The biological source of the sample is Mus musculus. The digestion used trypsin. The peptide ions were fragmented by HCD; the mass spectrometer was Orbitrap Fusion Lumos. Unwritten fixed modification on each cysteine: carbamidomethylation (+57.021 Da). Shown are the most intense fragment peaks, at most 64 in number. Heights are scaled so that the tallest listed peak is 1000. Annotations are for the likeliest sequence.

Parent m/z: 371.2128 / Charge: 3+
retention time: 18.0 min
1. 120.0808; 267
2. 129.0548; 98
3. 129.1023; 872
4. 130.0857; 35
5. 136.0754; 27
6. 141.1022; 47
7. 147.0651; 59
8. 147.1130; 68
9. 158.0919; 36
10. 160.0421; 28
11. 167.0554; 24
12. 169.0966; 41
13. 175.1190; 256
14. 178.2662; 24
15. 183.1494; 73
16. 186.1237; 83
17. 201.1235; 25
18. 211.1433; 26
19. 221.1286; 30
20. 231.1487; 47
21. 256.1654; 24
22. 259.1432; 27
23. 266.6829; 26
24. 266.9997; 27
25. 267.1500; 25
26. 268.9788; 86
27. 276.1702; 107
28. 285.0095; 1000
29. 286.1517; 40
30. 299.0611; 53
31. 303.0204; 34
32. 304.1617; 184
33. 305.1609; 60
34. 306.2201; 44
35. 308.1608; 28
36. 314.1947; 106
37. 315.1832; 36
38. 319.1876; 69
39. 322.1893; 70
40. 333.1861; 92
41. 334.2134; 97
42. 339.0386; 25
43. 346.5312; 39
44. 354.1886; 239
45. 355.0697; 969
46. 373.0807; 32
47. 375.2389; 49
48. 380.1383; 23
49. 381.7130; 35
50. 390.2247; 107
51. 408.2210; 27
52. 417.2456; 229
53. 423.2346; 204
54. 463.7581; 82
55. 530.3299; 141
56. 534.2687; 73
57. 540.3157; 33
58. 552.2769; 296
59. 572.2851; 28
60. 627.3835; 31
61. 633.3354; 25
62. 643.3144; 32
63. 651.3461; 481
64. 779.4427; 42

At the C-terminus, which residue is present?
Residue: arginine (R).

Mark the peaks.
175.1190,y1 +R
322.1893,y2 +F
423.2346,y3 +T
552.2769,y4 +E
651.3461,y5 +V
779.4427,y6 +K
390.2247,y6(2+)
463.7581,y7(2+) +F
186.1237,b2 +GK
231.1487,b4(2+) +FK
158.0919,y1-NH3
305.1609,y2-NH3
534.2687,y4-H2O
633.3354,y5-H2O
381.7130,y6-NH3(2+)
169.0966,b2-NH3
315.1832,b3-H2O
375.2389,int. FKV
120.0808,immonium F

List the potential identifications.
GKFKVETFR - 0.99

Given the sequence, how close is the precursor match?
Using the theoretical m/z of 371.2135, one obtains an error of -1.8 ppm.

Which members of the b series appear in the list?
b2 and b4.